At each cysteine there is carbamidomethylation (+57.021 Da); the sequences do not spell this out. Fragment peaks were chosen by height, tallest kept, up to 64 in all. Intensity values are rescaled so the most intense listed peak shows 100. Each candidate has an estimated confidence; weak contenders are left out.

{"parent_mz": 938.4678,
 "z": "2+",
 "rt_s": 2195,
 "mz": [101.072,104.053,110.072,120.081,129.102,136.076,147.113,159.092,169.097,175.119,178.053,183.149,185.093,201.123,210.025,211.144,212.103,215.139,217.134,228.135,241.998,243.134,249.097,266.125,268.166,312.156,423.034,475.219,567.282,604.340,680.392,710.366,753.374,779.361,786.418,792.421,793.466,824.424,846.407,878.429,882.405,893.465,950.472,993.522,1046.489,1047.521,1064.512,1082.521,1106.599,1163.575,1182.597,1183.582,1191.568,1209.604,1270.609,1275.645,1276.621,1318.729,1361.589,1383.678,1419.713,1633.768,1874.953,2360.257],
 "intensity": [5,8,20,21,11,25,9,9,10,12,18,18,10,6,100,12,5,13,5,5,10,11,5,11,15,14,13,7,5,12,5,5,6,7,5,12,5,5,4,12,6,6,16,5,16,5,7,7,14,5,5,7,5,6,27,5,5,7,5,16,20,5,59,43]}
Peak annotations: 120.081: Imm-F; 129.102: y1-18; 136.076: Imm-Y; 147.113: y1; 215.139: a2; 243.134: b2; 312.156: b3-18; 475.219: b4-18; 567.282: y5; 753.374: y7; 882.405: y8; 1064.512: y10-18; 1082.521: y10; 1183.582: y11; 1270.609: y12; 1383.678: y13; 1633.768: y15
Interpretation: EISYLSTSLESVFEGSK
Confidence: 0.99
Not ruled out: none
Modifications: none
Chemical formula: C83H130N18O31
Monoisotopic mass: 1874.9149 Da
Error: +3.3 ppm
Bond coverage: 9 of 16
Protein match: Protein MON2 homolog (ACA1_336390, L8H3Z7)
Protein positions: 736-752
Precursor neutral mass: 1874.921 Da
Stretches of unproven order: E1-I2, S3-Y4, S8-L9, S11-V12, F13-S16

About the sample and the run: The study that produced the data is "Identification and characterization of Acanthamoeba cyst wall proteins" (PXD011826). The sample comes from Acanthamoeba castellanii str. Neff. Proteomic identification of cyst wall proteins of Acanthamoeba castellanii from purified mature cyst walls. Biological replicates were digested in solution or in gel with trypsin or chymotrypsin and analysed by LC-MS/MS to identify lectin families. Recorded for this sample: strain: Neff; material: purified mature cyst walls. Digestion protease: trypsin.